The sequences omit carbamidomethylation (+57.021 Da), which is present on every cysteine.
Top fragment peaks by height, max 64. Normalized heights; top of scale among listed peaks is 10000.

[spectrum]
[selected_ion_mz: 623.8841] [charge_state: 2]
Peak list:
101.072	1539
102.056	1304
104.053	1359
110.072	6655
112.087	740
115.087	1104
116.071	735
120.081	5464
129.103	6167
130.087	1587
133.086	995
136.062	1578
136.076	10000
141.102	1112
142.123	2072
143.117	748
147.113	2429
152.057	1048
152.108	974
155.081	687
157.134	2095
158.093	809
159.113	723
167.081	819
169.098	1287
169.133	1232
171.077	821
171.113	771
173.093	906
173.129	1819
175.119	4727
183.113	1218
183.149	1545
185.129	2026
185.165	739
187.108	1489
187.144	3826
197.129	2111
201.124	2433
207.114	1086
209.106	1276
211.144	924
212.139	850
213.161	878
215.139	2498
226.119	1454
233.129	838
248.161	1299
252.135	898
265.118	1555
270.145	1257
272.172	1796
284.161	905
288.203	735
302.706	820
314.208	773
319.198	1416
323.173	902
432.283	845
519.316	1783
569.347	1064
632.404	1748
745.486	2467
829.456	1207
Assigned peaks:
147.113  y_1 +K
248.161  y_2 +T
319.198  y_3 +A
432.283  y_4 +L
519.316  y_5 +S
632.404  y_6 +L
745.486  y_7 +I
215.139  b_2 +LT
129.103  y_1-18
130.087  y_1-17
197.129  b_2-18
284.161  b_3-18
187.144  a_2
314.208  internal-TVI
Candidates, best first:
- LTSTVILSLATK | 99%
Molecular formula: C56H103N13O18
Matched intensity: 27%
Protein match: F-actin-capping protein subunit beta (fac-2, Q7SCP4)
Location: 189-200
Measured neutral mass: 1245.754 Da
Residues the ladder does not order: L1-T2, S3-V5

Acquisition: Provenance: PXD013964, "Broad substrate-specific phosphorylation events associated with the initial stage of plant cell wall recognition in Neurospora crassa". In terms of species, the sample is from Neurospora crassa. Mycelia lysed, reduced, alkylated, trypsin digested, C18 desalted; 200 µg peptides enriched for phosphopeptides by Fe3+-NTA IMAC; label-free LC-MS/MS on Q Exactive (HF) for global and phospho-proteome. The protein sample was treated with trypsin for digestion.